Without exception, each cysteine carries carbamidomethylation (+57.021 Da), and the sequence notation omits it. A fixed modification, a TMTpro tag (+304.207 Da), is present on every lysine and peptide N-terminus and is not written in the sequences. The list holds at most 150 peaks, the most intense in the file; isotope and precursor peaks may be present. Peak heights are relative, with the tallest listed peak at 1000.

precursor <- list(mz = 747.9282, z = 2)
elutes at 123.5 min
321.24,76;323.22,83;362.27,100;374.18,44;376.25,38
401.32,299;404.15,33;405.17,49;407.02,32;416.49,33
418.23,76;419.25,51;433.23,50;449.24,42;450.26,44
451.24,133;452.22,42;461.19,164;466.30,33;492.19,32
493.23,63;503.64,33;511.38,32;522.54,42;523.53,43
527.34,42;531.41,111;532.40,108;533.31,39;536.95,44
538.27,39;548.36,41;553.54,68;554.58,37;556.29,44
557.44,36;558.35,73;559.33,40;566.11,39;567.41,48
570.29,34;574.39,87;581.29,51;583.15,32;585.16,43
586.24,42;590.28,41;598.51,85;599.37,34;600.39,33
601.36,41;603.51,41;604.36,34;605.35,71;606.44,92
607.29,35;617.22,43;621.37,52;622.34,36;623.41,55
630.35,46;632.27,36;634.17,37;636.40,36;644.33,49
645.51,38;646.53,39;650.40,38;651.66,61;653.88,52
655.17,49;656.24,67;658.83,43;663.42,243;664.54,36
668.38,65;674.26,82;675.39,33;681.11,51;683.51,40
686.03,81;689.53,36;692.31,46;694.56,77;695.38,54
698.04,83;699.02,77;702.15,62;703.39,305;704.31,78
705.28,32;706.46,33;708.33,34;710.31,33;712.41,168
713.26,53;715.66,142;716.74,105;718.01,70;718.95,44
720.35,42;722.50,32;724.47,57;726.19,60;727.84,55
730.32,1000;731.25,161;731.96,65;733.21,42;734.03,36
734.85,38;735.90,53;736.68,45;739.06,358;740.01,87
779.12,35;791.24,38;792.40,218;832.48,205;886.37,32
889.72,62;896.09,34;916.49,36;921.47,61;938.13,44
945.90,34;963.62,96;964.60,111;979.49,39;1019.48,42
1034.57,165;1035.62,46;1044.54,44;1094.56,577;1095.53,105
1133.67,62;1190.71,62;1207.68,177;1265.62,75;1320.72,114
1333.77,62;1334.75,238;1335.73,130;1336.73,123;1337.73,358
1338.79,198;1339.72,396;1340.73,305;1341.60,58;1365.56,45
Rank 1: GVLEEFDLIR
Probability: 0.99
Modifications: only the fixed ones
Formula: C62[13C]7H112N14[15N]2O20
Calculated monoisotopic mass: 1493.8414 Da
Cleavages seen: 9 of 9
Source protein: Breast cancer type 2 susceptibility protein (BRCA2, P51587)
Observed mass: 1493.842 Da
Order taken from the database: none
Peak annotations:
  401.32 y3
  663.42 y5
  792.40 y6
  921.47 y7
  1034.57 y8
  1133.67 y9
  362.27 b1
  574.39 b3
  703.39 b4
  832.48 b5
  979.49 b6
  1094.56 b7
  1207.68 b8
  1320.72 b9
  323.22 y5-H2O²⁺
  461.19 y7²⁺ or b2
  739.06 prec-H2O²⁺
  664.54 y5 iso1
  704.31 b4 iso1
  1035.62 y8 iso1
  1095.53 b7 iso1

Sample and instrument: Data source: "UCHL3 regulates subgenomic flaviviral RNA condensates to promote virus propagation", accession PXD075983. Taxon: Homo sapiens. The proteins underwent trypsin digestion. Fragmentation was carried out by CID, with Q Exactive HF as the instrument. Fragments were measured at unit resolution, so match them within 0.5 m/z.